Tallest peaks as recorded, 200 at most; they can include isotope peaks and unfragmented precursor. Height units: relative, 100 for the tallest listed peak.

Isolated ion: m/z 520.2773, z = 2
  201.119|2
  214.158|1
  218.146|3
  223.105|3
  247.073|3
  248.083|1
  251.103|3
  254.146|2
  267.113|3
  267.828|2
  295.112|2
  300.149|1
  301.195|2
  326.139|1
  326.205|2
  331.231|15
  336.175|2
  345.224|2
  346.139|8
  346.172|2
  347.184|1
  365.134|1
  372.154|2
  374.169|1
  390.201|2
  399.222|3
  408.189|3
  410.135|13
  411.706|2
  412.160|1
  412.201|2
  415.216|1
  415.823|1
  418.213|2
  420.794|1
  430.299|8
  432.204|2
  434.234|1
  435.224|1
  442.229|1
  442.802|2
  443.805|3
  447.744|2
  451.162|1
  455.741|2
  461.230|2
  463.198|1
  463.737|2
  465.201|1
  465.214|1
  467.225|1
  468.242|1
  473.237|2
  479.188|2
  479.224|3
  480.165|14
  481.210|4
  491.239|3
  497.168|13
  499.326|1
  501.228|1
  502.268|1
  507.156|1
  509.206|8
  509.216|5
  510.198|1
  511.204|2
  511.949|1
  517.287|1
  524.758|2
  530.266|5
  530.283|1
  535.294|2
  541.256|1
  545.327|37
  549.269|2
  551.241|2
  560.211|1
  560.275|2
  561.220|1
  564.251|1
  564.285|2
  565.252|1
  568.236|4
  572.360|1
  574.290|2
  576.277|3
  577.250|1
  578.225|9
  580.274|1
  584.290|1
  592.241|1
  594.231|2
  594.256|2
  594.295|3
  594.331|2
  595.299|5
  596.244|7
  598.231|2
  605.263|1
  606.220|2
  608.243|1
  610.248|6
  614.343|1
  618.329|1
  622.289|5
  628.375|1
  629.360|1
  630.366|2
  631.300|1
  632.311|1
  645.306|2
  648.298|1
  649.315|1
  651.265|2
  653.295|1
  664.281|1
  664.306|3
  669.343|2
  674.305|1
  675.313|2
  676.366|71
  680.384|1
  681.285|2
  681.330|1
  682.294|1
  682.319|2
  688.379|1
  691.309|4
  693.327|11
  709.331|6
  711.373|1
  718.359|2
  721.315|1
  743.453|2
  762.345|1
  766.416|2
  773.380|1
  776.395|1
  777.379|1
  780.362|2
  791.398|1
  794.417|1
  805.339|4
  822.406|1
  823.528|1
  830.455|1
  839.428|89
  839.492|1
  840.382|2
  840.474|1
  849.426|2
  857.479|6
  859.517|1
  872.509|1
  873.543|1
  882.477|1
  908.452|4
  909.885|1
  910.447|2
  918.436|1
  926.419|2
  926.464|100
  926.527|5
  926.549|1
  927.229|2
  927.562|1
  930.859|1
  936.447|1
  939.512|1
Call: LSYMDVLAK
Certainty: 0.99
Molecular formula: C47H78N10O14S
Calculated mass: 1038.5420 Da
Matched intensity: 61%
Bonds covered: 7 of 8
Source protein: Uridylate kinase (pyrH, Q9A705)
Protein positions: 188-196
Species: Caulobacter vibrioides
Neutral mass: 1038.540 Da
Peaks accounted for: 926.464 [y8], 839.428 [y7], 676.366 [y6], 545.327 [y5], 331.231 [y3], 410.135 [int YMD], 497.168 [int SYMD], 430.299 [y4], 509.206 [int YMDV], 346.139 [int MDV], 709.331 [b6], 610.248 [b5], 691.309 [b6-H2O], 908.452 [y8-H2O], 247.073 [int MD], 218.146 [y2], 223.105 [int SY-CO], 267.113 [int YM-CO], 251.103 [int SY], 399.222 [int DVLA], 201.119 [b2], 411.706 [y7-NH3²⁺], 463.737 [y8²⁺], 346.172 [b3-H2O], 295.112 [int YM], 822.406 [b7], 592.241 [b5-H2O]

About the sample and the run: Organism: Caulobacter vibrioides NA1000. Conditions of this sample: strain: NA1000; medium: PYE. The digestion used trypsin. The experiment used timsTOF Pro as its mass spectrometer.